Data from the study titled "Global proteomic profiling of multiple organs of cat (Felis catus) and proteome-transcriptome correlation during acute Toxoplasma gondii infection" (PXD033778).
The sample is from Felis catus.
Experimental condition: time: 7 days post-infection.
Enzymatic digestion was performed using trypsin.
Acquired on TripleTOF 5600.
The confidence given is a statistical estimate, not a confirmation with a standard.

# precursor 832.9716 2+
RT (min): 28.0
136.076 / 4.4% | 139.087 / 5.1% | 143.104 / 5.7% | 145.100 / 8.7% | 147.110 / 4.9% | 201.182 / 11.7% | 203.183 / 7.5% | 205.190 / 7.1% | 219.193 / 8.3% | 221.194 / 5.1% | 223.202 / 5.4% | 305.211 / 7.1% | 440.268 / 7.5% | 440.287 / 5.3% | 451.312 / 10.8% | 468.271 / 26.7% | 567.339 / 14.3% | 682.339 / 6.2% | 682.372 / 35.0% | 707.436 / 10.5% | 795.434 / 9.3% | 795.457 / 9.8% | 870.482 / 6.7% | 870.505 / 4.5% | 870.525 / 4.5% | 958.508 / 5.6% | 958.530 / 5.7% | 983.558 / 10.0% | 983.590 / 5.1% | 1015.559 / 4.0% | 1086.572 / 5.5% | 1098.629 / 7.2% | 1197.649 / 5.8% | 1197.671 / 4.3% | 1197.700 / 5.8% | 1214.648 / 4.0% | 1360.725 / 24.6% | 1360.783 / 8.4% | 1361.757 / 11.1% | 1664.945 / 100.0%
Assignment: [iTRAQ8plex]-YVDLYGAQK[iTRAQ8plex]
Confidence in the match: firm, 99%
Modified residues: an iTRAQ 8-plex tag on the N-terminus and an iTRAQ 8-plex tag on K9; Formula: C63[13C]14H121N17[15N]2O21; Error: -6.5 ppm; Precursor neutral mass: 1663.929 Da; Order not shown by the fragments: none
Ion assignments: 136.076: imm Y, 305.211: intact tag, 440.287: a1, 451.312: y1, 468.271: b1, 567.339: b2, 682.372: b3, 707.436: y4, 795.457: b4, 870.505: y5, 958.508: b5, 983.590: y6, 1015.559: b6, 1086.572: b7, 1098.629: y7, 1197.671: y8, 1214.648: b8, 1664.945: precursor